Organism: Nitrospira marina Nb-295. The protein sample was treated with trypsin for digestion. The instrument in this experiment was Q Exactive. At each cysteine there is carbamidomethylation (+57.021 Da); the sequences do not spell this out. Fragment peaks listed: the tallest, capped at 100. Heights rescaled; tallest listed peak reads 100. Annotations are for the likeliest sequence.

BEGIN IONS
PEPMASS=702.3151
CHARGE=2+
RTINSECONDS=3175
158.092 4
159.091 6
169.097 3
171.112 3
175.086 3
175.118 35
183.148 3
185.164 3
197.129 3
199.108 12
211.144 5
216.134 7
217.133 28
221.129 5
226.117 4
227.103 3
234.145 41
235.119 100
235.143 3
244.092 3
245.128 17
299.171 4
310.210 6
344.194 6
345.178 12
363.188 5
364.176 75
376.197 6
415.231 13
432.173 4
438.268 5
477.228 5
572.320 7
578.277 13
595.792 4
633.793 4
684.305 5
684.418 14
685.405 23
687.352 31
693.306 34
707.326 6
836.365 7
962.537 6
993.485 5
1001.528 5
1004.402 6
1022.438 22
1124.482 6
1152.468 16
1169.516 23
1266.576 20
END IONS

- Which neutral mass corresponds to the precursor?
  Multiplying (m/z − 1.00728) by 2 gives a neutral mass of 1402.616 Da.

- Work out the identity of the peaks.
  y2 +SK = 234.145, y3 +E = 363.188, y4 +N = 477.228, y5 +T = 578.277, y6 +E = 707.326, y7 +E = 836.365, y8 +W = 1022.438, y9 +F = 1169.516, y10 +P = 1266.576, y10²⁺ = 633.793, b2 +HP = 235.119, y2-H2O = 216.134, y3-H2O = 345.178, b3-H2O = 364.176, b9-H2O = 1152.468, parent-H2O²⁺ = 693.306, int PF-CO = 217.133, int NE = 244.092, int PF = 245.128, int TNES = 432.173, immonium W = 159.091

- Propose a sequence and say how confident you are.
  HPFWEETNESK
Reliability: 0.99
Runners-up: none

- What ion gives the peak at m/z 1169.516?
  That peak, m/z 1169.516, is y9: the last 9 residues (FWEETNESK), charge 1+.